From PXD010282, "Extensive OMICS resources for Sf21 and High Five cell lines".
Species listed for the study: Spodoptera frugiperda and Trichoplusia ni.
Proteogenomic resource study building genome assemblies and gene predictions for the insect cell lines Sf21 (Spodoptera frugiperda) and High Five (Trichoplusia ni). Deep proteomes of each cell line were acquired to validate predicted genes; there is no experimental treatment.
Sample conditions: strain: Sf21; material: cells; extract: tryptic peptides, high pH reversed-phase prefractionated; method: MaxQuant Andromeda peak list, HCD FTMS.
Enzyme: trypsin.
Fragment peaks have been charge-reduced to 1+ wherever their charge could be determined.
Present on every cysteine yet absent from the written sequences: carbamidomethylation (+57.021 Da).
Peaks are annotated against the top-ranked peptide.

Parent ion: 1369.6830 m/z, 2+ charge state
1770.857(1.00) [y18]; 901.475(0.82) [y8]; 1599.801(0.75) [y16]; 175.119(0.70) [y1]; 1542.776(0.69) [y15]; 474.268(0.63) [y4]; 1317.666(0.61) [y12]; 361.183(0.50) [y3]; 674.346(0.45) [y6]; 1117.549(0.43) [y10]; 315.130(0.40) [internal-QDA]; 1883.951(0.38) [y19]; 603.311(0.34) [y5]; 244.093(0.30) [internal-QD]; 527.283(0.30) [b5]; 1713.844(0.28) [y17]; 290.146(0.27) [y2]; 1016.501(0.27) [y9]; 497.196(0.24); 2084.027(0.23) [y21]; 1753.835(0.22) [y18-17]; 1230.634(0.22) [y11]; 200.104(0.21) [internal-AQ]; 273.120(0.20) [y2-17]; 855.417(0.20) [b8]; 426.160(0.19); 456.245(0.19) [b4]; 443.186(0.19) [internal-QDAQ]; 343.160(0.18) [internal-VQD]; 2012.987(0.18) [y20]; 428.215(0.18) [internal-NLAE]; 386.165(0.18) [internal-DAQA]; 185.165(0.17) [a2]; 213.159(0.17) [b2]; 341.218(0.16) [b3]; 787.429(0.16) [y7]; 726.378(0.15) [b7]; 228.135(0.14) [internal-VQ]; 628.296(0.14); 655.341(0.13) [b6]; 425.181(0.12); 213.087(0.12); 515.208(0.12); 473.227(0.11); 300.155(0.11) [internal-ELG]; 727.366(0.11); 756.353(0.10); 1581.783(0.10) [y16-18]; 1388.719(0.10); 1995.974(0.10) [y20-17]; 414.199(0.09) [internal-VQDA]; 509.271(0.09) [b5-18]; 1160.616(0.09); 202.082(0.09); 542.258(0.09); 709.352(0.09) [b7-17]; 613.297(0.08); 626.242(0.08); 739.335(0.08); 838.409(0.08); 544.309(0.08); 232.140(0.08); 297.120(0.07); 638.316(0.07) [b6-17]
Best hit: LVQDAQAELGNGPGASLTDNLAELADR, confident, 99%
Monoisotopic mass: 2737.3519 Da
Mass error: -0.2 ppm
Matched intensity: 86%
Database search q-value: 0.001
Source protein: Laminin subunit gamma-1 (LOC118261874, A0A9R0CTG2)
Protein positions: 1090-1116
Measured neutral mass: 2737.351 Da
Order not shown by the fragments: L1-V2, P13-A15